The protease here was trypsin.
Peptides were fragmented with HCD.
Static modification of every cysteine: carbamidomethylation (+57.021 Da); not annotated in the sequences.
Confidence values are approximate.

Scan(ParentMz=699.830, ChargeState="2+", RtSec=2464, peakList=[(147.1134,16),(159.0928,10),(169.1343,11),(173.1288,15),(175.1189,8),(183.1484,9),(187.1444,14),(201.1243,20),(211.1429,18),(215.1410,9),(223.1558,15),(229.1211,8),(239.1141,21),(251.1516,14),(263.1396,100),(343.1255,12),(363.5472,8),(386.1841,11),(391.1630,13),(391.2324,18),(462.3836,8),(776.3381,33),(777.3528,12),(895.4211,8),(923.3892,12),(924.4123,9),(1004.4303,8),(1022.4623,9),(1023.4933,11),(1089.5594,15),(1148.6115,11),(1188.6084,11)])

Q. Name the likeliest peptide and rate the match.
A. THFENFFVNPF [99%]

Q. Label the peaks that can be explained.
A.
- y2, 263.1396
- b2, 239.1141
- b3, 386.1841
- b6, 776.3381
- b8, 1022.4623
- internal-FEN, 391.1630

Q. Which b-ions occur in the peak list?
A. b2, b3, b6 and b8.

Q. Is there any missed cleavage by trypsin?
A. Missed sites: 0.